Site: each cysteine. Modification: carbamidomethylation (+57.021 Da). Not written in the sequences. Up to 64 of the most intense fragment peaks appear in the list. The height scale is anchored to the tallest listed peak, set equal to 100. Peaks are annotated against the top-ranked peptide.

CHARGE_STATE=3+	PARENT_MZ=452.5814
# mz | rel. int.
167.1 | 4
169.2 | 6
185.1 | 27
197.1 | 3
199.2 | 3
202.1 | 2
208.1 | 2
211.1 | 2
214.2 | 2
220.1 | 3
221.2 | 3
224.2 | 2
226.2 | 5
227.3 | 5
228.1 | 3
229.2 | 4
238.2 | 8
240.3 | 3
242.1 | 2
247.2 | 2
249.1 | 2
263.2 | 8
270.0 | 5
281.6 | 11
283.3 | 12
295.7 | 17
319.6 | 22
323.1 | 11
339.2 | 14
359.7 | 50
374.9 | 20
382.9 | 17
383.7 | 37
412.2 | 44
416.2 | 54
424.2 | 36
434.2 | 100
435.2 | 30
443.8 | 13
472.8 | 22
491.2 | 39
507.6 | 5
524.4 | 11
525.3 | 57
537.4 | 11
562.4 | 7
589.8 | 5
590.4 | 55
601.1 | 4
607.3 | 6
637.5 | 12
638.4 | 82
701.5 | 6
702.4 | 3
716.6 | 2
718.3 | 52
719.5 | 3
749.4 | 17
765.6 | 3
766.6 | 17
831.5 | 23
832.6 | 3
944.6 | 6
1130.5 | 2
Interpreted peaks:
m/z 295.7: y5++
m/z 319.6: b6++
m/z 359.7: y6++
m/z 374.9: y10+++ or b7-H2O++
m/z 383.7: b7++
m/z 434.2: b8++
m/z 491.2: b9++
m/z 590.4: y5
m/z 638.4: b6
m/z 701.5: y6-NH3
m/z 702.4: y6-NH3 M+1
m/z 718.3: y6
m/z 719.5: y6 M+1
m/z 749.4: b7-NH3
m/z 766.6: b7
Peptide call: YAAFNAKTLTQK
Est. probability: 0.75
Alternatives: something unlisted, 0.25

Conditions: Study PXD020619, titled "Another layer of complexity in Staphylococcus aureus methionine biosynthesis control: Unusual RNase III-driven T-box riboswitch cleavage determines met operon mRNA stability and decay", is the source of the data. Species of origin: Staphylococcus aureus subsp. aureus str. Newman. Glass-bead lysis, TCEP reduction, iodoacetamide alkylation, tryptic in-solution digest, C18 ZipTip desalting; nanoLC (20 cm C18, 180 min acetonitrile gradient) on Orbitrap Elite/Velos Pro, full scan at 60,000 resolution, top-20 CID MS/MS in ion trap. Enzyme used for proteolysis: trypsin. Fragments were measured at unit resolution, so match them within 0.5 m/z.